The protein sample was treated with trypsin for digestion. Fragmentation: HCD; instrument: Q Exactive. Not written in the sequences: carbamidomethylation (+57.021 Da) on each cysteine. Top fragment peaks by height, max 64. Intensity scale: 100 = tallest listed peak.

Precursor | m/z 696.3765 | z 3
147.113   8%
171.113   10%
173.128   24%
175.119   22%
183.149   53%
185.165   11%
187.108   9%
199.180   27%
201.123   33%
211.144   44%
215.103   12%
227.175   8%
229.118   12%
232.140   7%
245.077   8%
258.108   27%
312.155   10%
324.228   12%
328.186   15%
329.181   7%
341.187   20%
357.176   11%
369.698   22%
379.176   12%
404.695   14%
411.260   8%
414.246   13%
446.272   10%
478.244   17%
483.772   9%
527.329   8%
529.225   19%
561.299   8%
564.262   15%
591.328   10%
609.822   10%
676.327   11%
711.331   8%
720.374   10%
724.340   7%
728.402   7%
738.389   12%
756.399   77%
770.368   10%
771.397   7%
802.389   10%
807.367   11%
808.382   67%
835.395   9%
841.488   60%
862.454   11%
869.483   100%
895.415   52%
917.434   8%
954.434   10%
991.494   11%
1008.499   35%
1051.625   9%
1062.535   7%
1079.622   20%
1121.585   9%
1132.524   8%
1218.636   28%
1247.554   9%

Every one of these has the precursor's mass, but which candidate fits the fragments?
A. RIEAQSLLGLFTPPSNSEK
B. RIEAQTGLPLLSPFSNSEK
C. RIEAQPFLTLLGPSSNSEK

B fits best. Matched b and y ions: 2 for A, 15 for B and 2 for C.

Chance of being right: 99%
Assigned peaks: 147.113 -> y(1), 564.262 -> y(5), 711.331 -> y(6), 808.382 -> y(7), 404.695 -> y(7)++, 895.415 -> y(8), 1008.499 -> y(9), 1121.585 -> y(10), 561.299 -> y(10)++, 1218.636 -> y(11), 609.822 -> y(11)++, 756.399 -> b(7), 869.483 -> b(8), 483.772 -> b(9)++, 1079.622 -> b(10), 341.187 -> b(6)-H2O++, 738.389 -> b(7)-H2O, 369.698 -> b(7)-H2O++, 728.402 -> a(7), 841.488 -> a(8), 1051.625 -> a(10), 171.113 -> internal-GL, 173.128 -> internal-LS-CO, 183.149 -> internal-LP-CO, 201.123 -> internal-LS, 211.144 -> internal-LP, 411.260 -> internal-PLLS
Apparently also in the isolation window: LIPTTNDLEQEDELVM(+15.99)GR, 3+, precursor 697.01. Ions: 175.119 -> y(1), 227.175 -> b(2), 232.140 -> y(2), 324.228 -> b(3), 379.176 -> y(3), 478.244 -> y(4), 591.328 -> y(5), 720.374 -> y(6), 835.395 -> y(7)